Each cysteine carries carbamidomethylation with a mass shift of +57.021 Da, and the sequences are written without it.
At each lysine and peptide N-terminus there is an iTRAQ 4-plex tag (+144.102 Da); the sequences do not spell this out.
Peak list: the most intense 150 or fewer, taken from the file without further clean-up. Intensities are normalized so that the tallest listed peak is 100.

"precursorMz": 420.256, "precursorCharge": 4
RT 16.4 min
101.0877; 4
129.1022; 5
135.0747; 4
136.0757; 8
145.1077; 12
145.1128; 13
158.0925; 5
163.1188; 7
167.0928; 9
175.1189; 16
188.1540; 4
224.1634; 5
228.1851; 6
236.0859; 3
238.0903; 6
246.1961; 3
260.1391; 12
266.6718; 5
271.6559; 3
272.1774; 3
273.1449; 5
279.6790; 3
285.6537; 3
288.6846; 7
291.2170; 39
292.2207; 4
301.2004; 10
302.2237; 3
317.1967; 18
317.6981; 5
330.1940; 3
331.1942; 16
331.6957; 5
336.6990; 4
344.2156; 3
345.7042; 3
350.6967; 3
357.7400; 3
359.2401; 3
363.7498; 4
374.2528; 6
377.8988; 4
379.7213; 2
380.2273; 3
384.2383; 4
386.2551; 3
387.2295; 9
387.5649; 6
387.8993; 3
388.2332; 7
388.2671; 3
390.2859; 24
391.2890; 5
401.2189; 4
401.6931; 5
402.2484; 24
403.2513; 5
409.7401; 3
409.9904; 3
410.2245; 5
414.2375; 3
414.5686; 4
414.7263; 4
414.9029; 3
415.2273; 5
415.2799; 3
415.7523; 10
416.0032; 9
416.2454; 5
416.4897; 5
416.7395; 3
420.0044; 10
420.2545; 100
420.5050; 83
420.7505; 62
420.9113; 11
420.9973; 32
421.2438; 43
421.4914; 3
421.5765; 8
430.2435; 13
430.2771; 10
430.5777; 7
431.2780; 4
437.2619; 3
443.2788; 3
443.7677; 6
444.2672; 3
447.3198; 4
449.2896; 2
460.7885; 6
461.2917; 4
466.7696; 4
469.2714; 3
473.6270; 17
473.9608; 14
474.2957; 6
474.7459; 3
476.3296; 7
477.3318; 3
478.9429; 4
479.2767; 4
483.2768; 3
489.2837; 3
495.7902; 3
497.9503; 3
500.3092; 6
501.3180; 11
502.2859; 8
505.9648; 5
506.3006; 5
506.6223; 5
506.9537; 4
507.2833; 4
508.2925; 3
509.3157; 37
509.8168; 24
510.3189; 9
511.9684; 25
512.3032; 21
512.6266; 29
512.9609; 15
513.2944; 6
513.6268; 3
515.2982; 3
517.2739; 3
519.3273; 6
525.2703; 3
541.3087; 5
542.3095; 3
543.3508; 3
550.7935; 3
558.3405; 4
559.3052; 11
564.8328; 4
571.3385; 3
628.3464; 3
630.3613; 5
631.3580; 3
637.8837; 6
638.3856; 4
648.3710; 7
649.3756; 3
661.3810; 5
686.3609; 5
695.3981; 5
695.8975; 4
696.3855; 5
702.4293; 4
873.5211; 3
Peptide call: DKEPKEEVK
Probability correct: 90%
Modifications: only the fixed ones; Calculated monoisotopic mass: 1676.9796 Da; Share of listed intensity explained: 41%; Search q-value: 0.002; From protein: Caldesmon (CALD1, Q05682); Order not fixed by the main ion series: none
Interpreted peaks: 291.2170 y1 | 390.2859 y2 | 519.3273 y3 | 648.3710 y4 | 460.7885 y5^2+ | 509.3157 y6^2+ | 473.6270 y8^3+ | 260.1391 b1 | 266.6718 b2^2+ | 661.3810 b3 | 331.1942 b3^2+ | 379.7213 b4^2+ | 344.2156 b5^3+ | 387.2295 b6^3+ | 430.2435 b7^3+ | 501.3180 y3-18 | 630.3613 y4-18 | 500.3092 y6-18^2+ | 564.8328 y7-18^2+ | 571.3385 b6-18^2+ | 415.7523 prec-18^4+ | 420.2545 prec^4+ | 628.3464 internal-EPKE | 292.2207 y1 isotope | 331.6957 b3^2+ isotope | 387.5649 b6^3+ isotope | 387.8993 b6^3+ 2nd isotope | 391.2890 y2 isotope | 416.0032 prec-18^4+ isotope | 420.5050 prec^4+ isotope | 430.5777 b7^3+ isotope | 461.2917 y5^2+ isotope | 473.9608 y8^3+ isotope | 474.2957 y8^3+ 2nd isotope | 509.8168 y6^2+ isotope | 510.3189 y6^2+ 2nd isotope | 649.3756 y4 isotope

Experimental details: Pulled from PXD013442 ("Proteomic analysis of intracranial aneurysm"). Derived from Homo sapiens. Experimental condition: material: brain vessel tissue; groups in itraq mix: control and three intracranial aneurysm subgroups (pooled). Protein digestion was performed with trypsin. Spectra were acquired by HCD fragmentation; the instrument was LTQ Orbitrap.